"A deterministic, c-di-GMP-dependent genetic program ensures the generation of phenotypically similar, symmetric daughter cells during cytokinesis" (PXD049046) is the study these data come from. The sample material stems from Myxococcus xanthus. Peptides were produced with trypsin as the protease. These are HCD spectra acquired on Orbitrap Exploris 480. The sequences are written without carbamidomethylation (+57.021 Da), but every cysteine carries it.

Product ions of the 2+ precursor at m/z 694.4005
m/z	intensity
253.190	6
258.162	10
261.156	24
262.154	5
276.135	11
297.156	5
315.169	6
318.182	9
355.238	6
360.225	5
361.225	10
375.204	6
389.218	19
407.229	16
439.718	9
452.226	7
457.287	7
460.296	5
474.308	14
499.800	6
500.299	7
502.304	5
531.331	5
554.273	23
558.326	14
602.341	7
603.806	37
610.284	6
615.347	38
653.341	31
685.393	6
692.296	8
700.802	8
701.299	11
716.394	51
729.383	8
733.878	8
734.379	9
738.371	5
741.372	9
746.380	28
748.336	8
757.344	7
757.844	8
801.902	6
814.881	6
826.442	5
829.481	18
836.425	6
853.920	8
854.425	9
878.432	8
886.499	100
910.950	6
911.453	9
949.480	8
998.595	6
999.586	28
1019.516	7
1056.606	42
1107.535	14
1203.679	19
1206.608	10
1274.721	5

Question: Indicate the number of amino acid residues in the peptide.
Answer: Length: 14 residues.

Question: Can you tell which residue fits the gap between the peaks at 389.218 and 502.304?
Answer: The two peaks differ by 113.086; this matches leucine or isoleucine (L/I), residue mass 113.084.

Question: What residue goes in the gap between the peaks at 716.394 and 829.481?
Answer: Gap: 113.087 | Match: leucine or isoleucine (L/I) | Residue mass: 113.084

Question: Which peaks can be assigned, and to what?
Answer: y2 (261.156), y3 (360.225), y5 (558.326), y6 (615.347), y7 (716.394), y8 (829.481), y9 (886.499), y10 (999.586), y10++ (500.299), y11 (1056.606), y12 (1203.679), y12++ (602.341), y13 (1274.721), b4 (389.218), b5 (502.304), a4 (361.225), a5 (474.308), parent-H2O++ (685.393), int. AFG (276.135), int. TVN-H2O (297.156), int. TVN (315.169), int. FGL (318.182), int. FGLG (375.204)

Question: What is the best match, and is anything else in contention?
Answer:
#1 LAFGLGLTGPTVNK (almost certain)